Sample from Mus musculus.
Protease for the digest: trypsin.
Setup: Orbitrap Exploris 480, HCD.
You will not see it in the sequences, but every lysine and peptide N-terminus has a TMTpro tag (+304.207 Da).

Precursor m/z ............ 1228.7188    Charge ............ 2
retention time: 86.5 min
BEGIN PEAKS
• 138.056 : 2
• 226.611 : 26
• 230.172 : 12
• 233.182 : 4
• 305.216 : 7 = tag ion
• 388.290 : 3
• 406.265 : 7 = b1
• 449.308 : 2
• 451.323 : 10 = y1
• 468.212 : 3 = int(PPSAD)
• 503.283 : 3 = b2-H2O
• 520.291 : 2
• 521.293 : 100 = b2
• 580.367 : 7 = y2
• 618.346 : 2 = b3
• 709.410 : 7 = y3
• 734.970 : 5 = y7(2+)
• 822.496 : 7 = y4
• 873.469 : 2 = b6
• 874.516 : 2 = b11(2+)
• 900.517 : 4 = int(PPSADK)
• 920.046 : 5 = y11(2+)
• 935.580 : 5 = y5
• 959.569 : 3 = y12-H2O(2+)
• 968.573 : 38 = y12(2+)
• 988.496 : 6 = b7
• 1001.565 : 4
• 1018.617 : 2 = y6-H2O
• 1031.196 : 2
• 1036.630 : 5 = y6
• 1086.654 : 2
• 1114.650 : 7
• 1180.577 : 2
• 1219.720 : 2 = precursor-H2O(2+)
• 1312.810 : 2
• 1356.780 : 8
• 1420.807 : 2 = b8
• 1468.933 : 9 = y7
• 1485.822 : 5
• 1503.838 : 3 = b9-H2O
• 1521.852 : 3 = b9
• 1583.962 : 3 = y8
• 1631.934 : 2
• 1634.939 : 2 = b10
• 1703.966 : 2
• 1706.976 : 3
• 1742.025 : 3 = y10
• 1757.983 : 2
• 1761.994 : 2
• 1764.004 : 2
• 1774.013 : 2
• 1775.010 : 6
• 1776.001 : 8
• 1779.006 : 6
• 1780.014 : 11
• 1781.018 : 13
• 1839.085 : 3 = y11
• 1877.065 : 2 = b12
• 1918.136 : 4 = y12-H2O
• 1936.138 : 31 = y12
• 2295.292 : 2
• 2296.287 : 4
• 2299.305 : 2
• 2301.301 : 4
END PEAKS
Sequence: TDPPSADKTLLEEK (confidence 0.99)
Mods: only the fixed ones
Chemical formula: C90[13C]21H185N19[15N]6O35
Calculated mass: 2455.3992 Da
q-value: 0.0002
Precursor neutral mass: 2455.423 Da